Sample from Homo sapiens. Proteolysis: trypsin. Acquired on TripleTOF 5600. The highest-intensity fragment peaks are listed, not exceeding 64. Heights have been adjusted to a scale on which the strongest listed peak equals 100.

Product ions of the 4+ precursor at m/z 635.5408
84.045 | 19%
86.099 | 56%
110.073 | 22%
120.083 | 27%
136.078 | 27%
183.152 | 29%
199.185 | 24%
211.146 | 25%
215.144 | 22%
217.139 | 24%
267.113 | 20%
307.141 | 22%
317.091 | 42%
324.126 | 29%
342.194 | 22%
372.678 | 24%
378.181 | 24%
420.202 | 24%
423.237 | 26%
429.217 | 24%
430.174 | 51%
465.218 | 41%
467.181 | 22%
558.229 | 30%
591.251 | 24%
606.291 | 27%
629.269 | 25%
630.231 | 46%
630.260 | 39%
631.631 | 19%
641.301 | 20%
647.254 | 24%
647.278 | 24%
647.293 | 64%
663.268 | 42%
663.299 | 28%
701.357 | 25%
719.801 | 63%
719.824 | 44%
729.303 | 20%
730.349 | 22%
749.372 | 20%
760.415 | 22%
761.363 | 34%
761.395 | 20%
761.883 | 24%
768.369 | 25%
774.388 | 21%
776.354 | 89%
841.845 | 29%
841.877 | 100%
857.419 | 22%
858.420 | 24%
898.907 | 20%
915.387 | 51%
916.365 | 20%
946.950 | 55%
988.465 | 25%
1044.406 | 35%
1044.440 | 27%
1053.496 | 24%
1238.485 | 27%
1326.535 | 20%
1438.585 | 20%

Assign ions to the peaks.
84.045 -> immonium E-H2O, 86.099 -> immonium L/I, 110.073 -> immonium H, 136.078 -> immonium Y, 211.146 -> internal PI, 307.141 -> y2, 317.091 -> b3-H2O, 430.174 -> b4-H2O, 467.181 -> y3, 558.229 -> b5-H2O, 591.251 -> y9 2+, 629.269 -> b6-H2O, 630.231 -> y4, 630.260 -> b6-NH3, 631.631 -> y16 3+, 647.278 -> b6, 663.268 -> y11 2+, 719.801 -> y12 2+, 729.303 -> y5, 776.354 -> y13 2+, 841.877 -> y14 2+, 857.419 -> b8, 858.420 -> b8 iso1, 915.387 -> y7, 946.950 -> y16 2+, 988.465 -> b9, 1044.406 -> y8, 1238.485 -> y10, 1438.585 -> y12

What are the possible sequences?
1) C(cam)SSLQAPIMLLSGHEGEVYC(cam)C(cam)K, probability 99%

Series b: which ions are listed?
b6, b8 and b9.

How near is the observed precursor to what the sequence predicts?
The error is -1.3 ppm, given a calculated m/z of 635.5417.

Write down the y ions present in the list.
y2, y3, y4, y5, y7, y8, y9, y10, y11, y12, y13, y14 and y16.